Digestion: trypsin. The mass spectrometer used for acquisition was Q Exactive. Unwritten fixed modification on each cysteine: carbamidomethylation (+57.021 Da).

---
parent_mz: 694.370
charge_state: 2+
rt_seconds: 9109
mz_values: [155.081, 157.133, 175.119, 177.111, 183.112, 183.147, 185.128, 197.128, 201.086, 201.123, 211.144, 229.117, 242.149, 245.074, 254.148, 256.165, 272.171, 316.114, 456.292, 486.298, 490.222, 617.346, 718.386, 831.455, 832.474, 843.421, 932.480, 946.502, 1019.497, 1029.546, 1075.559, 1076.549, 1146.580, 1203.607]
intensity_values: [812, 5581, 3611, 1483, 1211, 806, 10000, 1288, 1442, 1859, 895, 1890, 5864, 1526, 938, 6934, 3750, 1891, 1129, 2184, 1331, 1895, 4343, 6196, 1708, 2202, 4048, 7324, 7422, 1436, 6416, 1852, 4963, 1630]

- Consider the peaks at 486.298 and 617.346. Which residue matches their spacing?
  Observed 131.048, residue mass 131.040, matched to methionine (M).

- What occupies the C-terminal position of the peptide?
  Arginine (R)

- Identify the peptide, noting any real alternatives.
  AGLAEDLTMTLPR - fairly confident, 90%

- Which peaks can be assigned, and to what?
  y1: 175.119
b3: 242.149
y2: 272.171
int AED: 316.114
y4: 486.298
y5: 617.346
y6: 718.386
y8: 946.502
y10: 1146.580

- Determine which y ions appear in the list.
  y1, y2, y4, y5, y6, y8 and y10.

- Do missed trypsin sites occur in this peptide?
  None were missed.